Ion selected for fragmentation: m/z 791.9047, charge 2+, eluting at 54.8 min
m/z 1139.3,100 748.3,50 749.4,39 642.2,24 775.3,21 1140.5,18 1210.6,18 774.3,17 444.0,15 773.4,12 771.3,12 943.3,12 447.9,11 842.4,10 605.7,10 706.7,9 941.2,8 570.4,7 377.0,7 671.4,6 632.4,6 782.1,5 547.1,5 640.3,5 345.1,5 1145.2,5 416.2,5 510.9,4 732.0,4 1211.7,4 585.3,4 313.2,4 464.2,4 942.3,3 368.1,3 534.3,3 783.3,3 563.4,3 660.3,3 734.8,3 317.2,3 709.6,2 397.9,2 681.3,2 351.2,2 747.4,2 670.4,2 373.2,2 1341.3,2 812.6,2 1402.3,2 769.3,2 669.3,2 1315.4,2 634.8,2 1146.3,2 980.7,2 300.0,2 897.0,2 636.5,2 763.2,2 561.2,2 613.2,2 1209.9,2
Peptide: VAAMAPVTAEGFQER(+6)
Confidence: 0.99
Next best: none
Formula: C62[13C]6H109N19O22S; Monoisotopic mass: 1581.7917 Da; Mass error: +2.0 ppm
Matched peaks:
m/z 1139.3,100 [y_10] 748.3,50 [?] 749.4,39 [?] 642.2,24 [y_5] 775.3,21 [?] 1140.5,18 [y_10 13C] 1210.6,18 [y_11] 774.3,17 [?] 444.0,15 [b_5] 773.4,12 [?] 771.3,12 [y_6] 943.3,12 [y_8] 447.9,11 [?] 842.4,10 [y_7] 605.7,10 [y_11^2] 706.7,9 [y_13^2] 941.2,8 [b_10] 570.4,7 [y_10^2] 377.0,7 [?] 671.4,6 [y_12^2] 632.4,6 [?] 782.1,5 [?] 547.1,5 [?] 640.3,5 [b_7] 345.1,5 [a_4] 1145.2,5 [?] 416.2,5 [a_5] 510.9,4 [?] 732.0,4 [?] 1211.7,4 [y_11 13C] 585.3,4 [y_4] 313.2,4 [?] 464.2,4 [?] 942.3,3 [b_10 13C] 368.1,3 [?] 534.3,3 [?] 783.3,3 [?] 563.4,3 [?] 660.3,3 [?] 734.8,3 [?] 317.2,3 [?] 709.6,2 [?] 397.9,2 [?] 681.3,2 [?] 351.2,2 [?] 747.4,2 [?] 670.4,2 [?] 373.2,2 [b_4] 1341.3,2 [?] 812.6,2 [?] 1402.3,2 [?] 769.3,2 [?] 669.3,2 [?] 1315.4,2 [?] 634.8,2 [?] 1146.3,2 [?] 980.7,2 [?] 300.0,2 [?] 897.0,2 [?] 636.5,2 [?] 763.2,2 [?] 561.2,2 [?] 613.2,2 [?] 1209.9,2 [?]

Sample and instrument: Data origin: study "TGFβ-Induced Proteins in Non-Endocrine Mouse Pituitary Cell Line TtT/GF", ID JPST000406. Sample origin: Mus musculus. Sample details: strain: TtT/GF; material: cultured cells; silac mix: vehicle (light) and TGFβ (heavy); fraction: fraction 5. Cleavage enzyme: trypsin. The data come from LTQ Orbitrap. The fragment scans are low resolution (about ±0.5 m/z).